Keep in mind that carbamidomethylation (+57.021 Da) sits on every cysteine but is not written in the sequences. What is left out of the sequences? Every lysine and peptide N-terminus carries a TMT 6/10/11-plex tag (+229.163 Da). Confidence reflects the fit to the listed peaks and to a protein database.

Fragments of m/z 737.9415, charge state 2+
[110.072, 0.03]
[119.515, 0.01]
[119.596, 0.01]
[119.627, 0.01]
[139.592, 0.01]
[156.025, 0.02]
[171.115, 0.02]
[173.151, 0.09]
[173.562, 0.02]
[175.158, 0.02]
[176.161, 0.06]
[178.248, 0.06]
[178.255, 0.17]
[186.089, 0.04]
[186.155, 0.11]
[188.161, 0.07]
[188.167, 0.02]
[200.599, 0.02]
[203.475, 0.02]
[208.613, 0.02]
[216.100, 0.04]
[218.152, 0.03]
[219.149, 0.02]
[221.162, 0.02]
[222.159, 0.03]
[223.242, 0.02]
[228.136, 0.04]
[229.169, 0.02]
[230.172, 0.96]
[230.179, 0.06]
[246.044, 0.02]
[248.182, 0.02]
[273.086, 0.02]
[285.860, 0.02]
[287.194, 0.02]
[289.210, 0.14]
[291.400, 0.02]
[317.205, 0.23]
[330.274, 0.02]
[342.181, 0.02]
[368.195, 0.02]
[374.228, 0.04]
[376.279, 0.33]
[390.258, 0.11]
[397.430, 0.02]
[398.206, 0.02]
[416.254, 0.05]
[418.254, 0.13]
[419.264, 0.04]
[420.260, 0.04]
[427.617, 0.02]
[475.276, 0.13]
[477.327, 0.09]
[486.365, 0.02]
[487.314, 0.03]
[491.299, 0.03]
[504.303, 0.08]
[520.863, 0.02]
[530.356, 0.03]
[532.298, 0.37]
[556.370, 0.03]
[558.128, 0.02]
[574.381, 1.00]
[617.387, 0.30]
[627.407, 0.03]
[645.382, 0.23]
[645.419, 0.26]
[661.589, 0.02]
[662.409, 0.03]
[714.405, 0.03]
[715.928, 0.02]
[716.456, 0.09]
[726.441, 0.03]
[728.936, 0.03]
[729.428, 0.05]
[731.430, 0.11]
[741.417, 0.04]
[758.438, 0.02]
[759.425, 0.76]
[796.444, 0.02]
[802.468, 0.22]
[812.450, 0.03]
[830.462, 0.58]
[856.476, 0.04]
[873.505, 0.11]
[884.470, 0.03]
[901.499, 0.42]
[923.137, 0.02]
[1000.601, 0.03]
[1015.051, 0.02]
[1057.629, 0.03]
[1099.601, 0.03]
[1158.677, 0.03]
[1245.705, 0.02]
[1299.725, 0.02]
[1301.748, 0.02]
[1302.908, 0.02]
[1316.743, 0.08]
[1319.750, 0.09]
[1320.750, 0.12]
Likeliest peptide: STGGLNAAPTK
Confidence: 99%
Mass error: +8.6 ppm
Explained intensity: 77%
Backbone bonds with an ion: 10 of 10
Annotation:
171.115	int. GL
186.089	int. NA
216.100	int. TGG
228.136	int. LN
230.172	cleaved tag
289.210	a1
317.205	b1
342.181	int. GGLN
376.279	y1
390.258	a2
418.254	b2
475.276	b3
477.327	y2
504.303	a4
532.298	b4
556.370	y3-H2O
574.381	y3
617.387	a5
627.407	y4-H2O
645.382	b5
645.419	y4
716.456	y5
728.936	parent-H2O^2
729.428	parent-NH3^2
731.430	a6
741.417	b6-H2O
759.425	b6
802.468	a7
812.450	b7-H2O
830.462	b7
873.505	a8
884.470	b8-NH3
901.499	b8
1000.601	y8
1057.629	y9
1099.601	b10
1158.677	y10

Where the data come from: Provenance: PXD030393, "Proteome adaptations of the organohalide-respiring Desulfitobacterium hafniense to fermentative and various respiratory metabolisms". The material is from Desulfitobacterium hafniense DCB-2. Cleaved with trypsin. Note that the data were acquired on Orbitrap Fusion Lumos with HCD fragmentation.